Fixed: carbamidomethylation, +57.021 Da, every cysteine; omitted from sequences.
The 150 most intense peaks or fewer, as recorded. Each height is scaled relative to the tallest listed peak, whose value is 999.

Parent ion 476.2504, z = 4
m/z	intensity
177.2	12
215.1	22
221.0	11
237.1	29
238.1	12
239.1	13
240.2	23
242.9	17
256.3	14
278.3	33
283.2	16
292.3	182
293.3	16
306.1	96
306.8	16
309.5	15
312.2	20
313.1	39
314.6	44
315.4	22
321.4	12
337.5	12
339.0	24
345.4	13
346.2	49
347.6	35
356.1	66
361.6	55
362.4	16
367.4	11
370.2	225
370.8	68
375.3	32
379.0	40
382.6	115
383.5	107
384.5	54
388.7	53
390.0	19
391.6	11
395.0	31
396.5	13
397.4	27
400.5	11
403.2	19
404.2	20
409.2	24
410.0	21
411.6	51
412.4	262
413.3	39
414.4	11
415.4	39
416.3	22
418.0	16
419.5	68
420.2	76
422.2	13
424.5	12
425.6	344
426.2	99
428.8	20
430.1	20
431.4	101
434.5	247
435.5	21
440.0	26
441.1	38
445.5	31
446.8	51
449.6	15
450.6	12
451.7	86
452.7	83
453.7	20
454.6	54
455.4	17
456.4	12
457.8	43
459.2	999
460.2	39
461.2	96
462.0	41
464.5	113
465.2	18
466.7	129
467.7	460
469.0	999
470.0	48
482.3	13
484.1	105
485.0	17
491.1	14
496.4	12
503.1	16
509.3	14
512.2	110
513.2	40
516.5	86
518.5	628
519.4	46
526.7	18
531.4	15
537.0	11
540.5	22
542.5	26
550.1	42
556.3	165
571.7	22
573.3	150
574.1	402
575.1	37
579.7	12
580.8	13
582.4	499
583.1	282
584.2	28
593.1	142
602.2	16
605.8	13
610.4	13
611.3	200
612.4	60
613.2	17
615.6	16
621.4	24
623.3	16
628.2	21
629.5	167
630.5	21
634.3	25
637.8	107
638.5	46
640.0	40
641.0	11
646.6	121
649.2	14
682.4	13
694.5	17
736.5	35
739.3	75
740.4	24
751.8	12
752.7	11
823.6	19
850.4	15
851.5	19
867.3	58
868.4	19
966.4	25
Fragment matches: 237.1 b2, 278.3 y2, 306.1 b5^2, 370.2 b6^2, 412.4 y7^2, 415.4 y3, 425.6 b11^3 or y11-18^3, 431.4 y11^3, 434.5 b7^2, 464.5 y12^3, 469.0 y8^2, 484.1 b8^2 or a4, 512.2 b4, 513.2 b4 13C, 516.5 y4, 518.5 y9^2, 556.3 y14^3, 582.4 y10^2, 611.3 b5, 629.5 y5, 630.5 y5 13C, 646.6 y11^2, 739.3 b6, 740.4 b6 13C, 867.3 b7, 868.4 b7 13C, 966.4 b8
Top hit: VHCDVQQVLGHLTHPR[Label:13C(6)] - 99%
Mods: a heavy SILAC label on R16
Precursor error: -3.2 ppm
Intensity explained: 44%
Bond coverage: 11 of 15
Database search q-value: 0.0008
Protein's organism: Mus musculus

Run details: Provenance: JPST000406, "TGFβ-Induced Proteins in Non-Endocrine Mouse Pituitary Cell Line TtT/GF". The specimen is from Mus musculus. Sample details: strain: TtT/GF; material: cultured cells; silac mix: vehicle (light) and TGFβ (heavy); fraction: fraction 16. Digestion: trypsin. Recorded on LTQ Orbitrap. MS2 resolution: low (0.5 m/z tolerance).